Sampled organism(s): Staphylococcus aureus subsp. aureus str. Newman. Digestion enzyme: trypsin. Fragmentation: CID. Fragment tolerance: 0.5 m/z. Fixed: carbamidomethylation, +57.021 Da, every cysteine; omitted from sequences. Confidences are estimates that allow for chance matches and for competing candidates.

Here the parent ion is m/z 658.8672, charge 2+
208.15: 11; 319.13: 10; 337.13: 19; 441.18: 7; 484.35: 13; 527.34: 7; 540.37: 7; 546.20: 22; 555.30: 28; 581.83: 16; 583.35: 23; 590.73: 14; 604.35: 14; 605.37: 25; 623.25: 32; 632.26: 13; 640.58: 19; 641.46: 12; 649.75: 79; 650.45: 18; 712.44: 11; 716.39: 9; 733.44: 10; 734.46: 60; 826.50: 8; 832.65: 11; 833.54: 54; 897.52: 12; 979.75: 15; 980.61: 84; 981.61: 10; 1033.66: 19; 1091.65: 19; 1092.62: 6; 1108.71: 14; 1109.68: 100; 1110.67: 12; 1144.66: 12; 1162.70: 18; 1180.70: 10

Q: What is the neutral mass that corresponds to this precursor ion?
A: Applying (m/z − 1.00728) × 2 yields 1315.720 Da.

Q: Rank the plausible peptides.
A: AK[Label:13C(6)15N(2)]EFVENAK[Label:13C(6)15N(2)]EK[Label:13C(6)15N(2)]
Reliability: 99%

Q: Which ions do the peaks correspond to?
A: 1109.68 is y9, 980.61 is y8, 649.75 is prec-H2O++, 734.46 is y6, 833.54 is y7, 623.25 is y10++, 605.37 is y5, 583.35 is b5, 337.13 is b3, 1091.65 is y9-H2O, 1033.66 is b9, 1162.70 is b10, 581.83 is b10++, 484.35 is b4, 1110.67 is y9 iso1, 1144.66 is b10-H2O, 897.52 is b8, 208.15 is b2, 712.44 is b6, 319.13 is b3-H2O, 981.61 is y8 iso1, 716.39 is y6-H2O, 826.50 is b7

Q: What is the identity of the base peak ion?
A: The peak at m/z 1109.68 is the ion y9, which here means the last 9 residues (EFVENAKEK), charge 1+.

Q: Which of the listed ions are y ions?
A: y5, y6, y7, y8, y9 and y10.

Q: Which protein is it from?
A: UPF0337 protein SAV0840 (SAV0840, Q99VG5), residues 40 to 50.